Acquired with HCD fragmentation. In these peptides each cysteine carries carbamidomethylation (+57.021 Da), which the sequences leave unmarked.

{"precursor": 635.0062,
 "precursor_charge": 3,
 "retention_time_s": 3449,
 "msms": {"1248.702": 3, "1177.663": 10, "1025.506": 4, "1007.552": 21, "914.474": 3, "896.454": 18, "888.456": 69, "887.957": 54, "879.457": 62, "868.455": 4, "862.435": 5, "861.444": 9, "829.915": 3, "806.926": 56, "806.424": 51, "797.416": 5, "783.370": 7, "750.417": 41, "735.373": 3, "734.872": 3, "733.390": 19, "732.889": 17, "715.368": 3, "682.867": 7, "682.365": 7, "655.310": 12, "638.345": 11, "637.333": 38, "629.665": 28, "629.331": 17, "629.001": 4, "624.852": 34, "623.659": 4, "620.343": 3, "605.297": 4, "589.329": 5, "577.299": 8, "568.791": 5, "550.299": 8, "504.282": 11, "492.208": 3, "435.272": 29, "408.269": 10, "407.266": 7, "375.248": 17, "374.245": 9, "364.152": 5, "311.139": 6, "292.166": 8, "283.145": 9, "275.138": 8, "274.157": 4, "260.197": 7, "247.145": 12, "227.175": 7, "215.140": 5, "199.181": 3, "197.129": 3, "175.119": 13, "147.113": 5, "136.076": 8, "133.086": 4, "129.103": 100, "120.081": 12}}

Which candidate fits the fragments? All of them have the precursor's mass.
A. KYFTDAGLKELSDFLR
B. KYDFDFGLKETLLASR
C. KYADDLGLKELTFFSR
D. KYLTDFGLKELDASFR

A
b and y ions that find a matching peak: 22 for A, 4 for B, 4 for C and 4 for D.

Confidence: 99%
Matched peaks: y15^2 isotope = 888.456, y7 = 879.457, y14^2 isotope = 806.926, y15^2 = 887.957, y14^2 = 806.424, y6 = 750.417, y5 = 637.333, y11^2 = 624.852, y3 = 435.272, parent-NH3^3 isotope = 629.665, y8 = 1007.552, y6-NH3 = 733.390, b8 = 896.454, y13^2 = 732.889, parent-NH3^3 = 629.331, y1 = 175.119, Imm-F = 120.081, b5 = 655.310, y8^2 = 504.282, y10 = 1177.663, y7-H2O = 861.444, int(YF-CO) = 283.145, Imm-Y = 136.076, y4 = 550.299, b10^2 = 577.299, b2-NH3 = 275.138, b2 = 292.166, b7 = 783.370, y12^2 isotope = 682.867, y12^2 = 682.365, int(YF) = 311.139, y14-H2O^2 = 797.416, y7-NH3 = 862.435, b10-NH3^2 = 568.791, y10^2 = 589.329, int(FTD) = 364.152, b2-H2O = 274.157, a8 = 868.455, parent-H2O^3 = 629.001, y11 = 1248.702, b13^2 isotope = 735.373, b13^2 = 734.872